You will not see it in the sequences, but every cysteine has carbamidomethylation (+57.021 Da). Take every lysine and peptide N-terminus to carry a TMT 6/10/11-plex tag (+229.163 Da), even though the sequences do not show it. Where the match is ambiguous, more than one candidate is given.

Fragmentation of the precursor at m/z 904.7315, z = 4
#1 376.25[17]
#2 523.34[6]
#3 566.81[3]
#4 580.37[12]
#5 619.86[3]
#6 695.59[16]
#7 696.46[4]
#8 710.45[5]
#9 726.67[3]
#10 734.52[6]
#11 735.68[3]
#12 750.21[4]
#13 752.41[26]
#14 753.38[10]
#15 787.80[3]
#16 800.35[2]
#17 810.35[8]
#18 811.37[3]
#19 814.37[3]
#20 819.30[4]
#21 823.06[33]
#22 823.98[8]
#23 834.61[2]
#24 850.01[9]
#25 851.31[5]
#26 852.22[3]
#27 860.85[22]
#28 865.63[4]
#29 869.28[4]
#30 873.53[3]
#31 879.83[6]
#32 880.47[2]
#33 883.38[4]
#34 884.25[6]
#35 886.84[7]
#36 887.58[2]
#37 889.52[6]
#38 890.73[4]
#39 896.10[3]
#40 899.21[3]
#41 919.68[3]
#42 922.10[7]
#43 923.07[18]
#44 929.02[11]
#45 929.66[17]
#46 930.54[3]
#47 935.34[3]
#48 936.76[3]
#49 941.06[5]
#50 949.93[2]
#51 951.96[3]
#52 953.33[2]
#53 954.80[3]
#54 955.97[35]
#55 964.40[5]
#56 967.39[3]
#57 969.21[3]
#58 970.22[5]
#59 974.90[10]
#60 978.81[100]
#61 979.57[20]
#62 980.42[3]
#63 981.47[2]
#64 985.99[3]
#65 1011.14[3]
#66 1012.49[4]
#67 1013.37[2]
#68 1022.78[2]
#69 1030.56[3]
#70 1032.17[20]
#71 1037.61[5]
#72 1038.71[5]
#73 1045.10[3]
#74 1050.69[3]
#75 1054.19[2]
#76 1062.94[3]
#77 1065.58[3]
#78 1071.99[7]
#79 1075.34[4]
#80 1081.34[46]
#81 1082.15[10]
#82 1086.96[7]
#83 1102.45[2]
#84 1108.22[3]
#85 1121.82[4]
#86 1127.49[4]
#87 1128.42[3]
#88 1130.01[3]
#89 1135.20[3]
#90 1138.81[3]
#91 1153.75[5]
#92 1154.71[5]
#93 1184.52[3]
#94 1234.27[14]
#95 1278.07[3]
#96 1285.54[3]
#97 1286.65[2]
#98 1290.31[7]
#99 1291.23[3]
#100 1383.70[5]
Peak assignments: y1 +K (376.25), y2 +F (523.34), y3 +G (580.37), y5 +GD (752.41), y8 +GEV (1037.61), y15 2+ (880.47), b8 (1081.34), b13 2+ (929.02), b14 2+ +V (978.81), y5 13C (753.38), b8 13C (1082.15)
Sequences that fit:
* ASNTSEVYFDGVKVPAENVLGEVGDGFK - 99%
PTMs: only the fixed ones
Molecular formula: C154[13C]12H258N35[15N]3O51
Calculated mass: 3614.9077 Da
Precursor error: -3.0 ppm
Bond coverage: 8 of 27
From protein: Very long-chain specific acyl-CoA dehydrogenase, mitochondrial (Acadvl, P45953)
Stretches of unproven order: A1-Y8, F9-K13, P15-L20, G21-V23, G24-D25

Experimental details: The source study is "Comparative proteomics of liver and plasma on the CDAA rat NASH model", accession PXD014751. Taxon: Rattus norvegicus. The sample: strain: Han Wistar (RjHan:WI); time: 12 weeks on diet; diet: CDAA and CSAA animals mixed in one TMT plex. The digest was prepared with trypsin. The instrument in this experiment was Orbitrap Fusion Lumos; ions were fragmented by CID. The fragment scans are low resolution (about ±0.5 m/z).